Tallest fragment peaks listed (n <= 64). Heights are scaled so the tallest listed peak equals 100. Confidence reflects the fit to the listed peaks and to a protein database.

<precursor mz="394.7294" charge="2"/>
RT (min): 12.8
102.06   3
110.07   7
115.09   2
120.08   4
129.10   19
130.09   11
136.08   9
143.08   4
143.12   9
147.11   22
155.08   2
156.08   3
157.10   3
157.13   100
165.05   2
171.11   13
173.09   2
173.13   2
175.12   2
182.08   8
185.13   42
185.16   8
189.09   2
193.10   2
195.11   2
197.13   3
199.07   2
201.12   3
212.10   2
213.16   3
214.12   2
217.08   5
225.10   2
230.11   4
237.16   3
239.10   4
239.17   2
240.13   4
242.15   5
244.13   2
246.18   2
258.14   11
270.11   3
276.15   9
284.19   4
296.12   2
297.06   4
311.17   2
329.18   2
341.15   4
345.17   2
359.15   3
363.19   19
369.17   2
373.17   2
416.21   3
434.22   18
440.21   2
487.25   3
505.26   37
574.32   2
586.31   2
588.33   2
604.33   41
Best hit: ALVAASEK [near certain]
Calculated monoisotopic mass: 787.4440 Da; Bond coverage: 6 of 7; Residues the ladder does not order: A1-L2
Peak identities: 102.06 immonium E, 115.09 internal AA-CO, 129.10 y1-H2O+, 130.09 y1-NH3+, 143.08 internal AA, 143.12 internal VA-CO, 147.11 y1+, 157.13 a2+, 171.11 internal VA, 185.13 b2+, 185.16 internal LV-CO, 189.09 internal SE-CO, 199.07 internal SE-H2O, 212.10 internal AAS-H2O, 213.16 internal LV, 217.08 internal SE, 230.11 internal AAS, 242.15 internal VAA, 244.13 y5-H2O++, 258.14 y2-H2O+, 276.15 y2+, 284.19 b3+, 329.18 internal VAAS, 345.17 y3-H2O+, 359.15 internal AASE, 363.19 y3+, 416.21 y4-H2O+, 434.22 y4+, 487.25 y5-H2O+, 505.26 y5+, 586.31 y6-H2O+, 604.33 y6+

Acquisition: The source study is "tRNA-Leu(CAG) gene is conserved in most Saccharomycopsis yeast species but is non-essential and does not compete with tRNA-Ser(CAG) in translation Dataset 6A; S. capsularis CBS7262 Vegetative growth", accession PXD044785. The sample material stems from Saccharomycopsis capsularis. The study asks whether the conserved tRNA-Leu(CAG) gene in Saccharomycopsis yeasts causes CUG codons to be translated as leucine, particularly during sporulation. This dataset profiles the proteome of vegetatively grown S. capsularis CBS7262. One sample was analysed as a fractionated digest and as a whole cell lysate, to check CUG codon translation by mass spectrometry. Recorded for this sample: strain: CBS7262; material: cells; time: vegetative growth, 3 days; medium: YPD agar. Proteolytic enzyme: trypsin. Instrument: Q Exactive (fragmentation by HCD).